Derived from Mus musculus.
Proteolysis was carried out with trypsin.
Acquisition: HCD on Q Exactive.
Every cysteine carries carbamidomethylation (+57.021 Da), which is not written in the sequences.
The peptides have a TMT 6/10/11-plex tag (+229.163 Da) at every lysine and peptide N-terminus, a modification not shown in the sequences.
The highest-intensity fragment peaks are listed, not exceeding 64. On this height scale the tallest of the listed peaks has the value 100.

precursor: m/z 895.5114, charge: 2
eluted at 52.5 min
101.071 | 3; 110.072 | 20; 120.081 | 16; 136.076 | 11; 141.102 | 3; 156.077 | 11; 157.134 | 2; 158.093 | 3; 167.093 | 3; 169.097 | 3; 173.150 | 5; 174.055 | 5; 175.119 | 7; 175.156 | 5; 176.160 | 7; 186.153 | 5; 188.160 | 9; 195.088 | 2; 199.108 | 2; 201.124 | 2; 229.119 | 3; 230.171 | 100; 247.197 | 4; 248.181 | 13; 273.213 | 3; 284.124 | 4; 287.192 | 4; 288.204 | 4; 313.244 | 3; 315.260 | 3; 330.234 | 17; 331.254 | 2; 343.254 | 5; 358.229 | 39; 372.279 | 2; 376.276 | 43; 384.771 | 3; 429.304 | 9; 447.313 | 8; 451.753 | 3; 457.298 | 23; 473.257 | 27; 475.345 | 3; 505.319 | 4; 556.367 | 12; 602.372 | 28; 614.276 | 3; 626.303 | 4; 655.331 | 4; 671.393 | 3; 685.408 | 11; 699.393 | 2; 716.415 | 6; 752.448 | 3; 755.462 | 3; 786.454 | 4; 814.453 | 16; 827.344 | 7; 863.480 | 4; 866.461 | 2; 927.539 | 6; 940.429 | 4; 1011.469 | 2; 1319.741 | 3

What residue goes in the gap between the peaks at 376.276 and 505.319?
The match is glutamate (E): gap 129.043, residue mass 129.043.

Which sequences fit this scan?
QVVEEIFNPEK
Est. probability: 99%

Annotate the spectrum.
376.276 → y1
505.319 → y2
602.372 → y3
716.415 → y4
863.480 → y5
358.229 → b1
457.298 → b2
556.367 → b3
685.408 → b4
814.453 → b5
927.539 → b6
699.393 → y4-NH3
330.234 → a1
429.304 → a2
786.454 → a5
201.124 → int. VE-CO
229.119 → int. VE
101.071 → Q immonium
120.081 → F immonium
230.171 → cleaved tag

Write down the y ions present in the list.
y1, y2, y3, y4 and y5.